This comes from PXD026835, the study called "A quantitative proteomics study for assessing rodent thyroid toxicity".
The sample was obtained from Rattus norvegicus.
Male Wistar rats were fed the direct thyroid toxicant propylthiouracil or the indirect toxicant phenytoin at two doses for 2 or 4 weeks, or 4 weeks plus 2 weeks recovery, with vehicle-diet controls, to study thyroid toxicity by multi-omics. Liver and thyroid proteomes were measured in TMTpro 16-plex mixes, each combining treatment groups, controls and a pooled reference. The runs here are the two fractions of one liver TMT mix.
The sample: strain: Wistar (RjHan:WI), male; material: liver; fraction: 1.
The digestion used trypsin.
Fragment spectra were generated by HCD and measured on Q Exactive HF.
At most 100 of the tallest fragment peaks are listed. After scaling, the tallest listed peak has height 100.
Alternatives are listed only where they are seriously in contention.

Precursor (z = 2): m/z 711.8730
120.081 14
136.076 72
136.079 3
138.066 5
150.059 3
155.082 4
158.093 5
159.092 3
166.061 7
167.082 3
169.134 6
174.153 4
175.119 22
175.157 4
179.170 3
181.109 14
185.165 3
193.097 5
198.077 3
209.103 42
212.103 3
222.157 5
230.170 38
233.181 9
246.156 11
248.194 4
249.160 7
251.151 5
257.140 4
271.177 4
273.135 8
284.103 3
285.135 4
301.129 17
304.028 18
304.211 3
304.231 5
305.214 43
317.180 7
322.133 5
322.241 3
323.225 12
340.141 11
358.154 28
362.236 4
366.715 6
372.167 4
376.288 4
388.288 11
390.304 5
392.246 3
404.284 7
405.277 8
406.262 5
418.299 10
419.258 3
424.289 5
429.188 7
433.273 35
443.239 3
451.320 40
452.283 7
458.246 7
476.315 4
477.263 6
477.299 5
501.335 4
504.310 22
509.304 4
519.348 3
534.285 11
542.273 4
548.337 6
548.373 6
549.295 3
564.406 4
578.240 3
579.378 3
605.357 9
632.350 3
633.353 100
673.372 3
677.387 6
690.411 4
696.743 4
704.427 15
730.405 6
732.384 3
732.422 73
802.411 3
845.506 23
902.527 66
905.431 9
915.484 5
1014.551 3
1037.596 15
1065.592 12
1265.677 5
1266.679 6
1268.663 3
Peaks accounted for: {"y1 +M": 150.06, "y3 +HA": 358.15, "y5 +GY": 578.24, "b1 +[+304.2071]-Q": 433.27, "b2 +A": 504.31, "b3 +E": 633.35, "b4 +V": 732.42, "b5 +L": 845.51, "b6 +G": 902.53, "b7 +Y": 1065.59, "a1": 405.28, "a2": 476.32, "a3": 605.36, "a4": 704.43, "a7": 1037.60, "int(HA-CO)": 181.11, "int(HA)": 209.10, "int(YH-CO)": 273.14, "int(YH)": 301.13, "int(YHA)": 372.17, "int(GYHA)": 429.19, "imm. Y": 136.08, "tag ion": 305.21}
Candidates:
1) [+304.2071]-QAEVLGYHAM	firm, 99%
Mods: a TMTpro tag on the N-terminus
Calculated monoisotopic mass: 1421.7298 Da
Precursor mass error: +1.2 ppm
Matched intensity: 56%
Bonds covered: 8 of 9
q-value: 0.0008
Protein: Glycerate kinase (Glyctk, Q0VGK3)
Position in protein: 322-331
Neutral mass: 1421.731 Da
Specificity: one end was not made by the enzyme
Residues the ladder does not order: H8-A9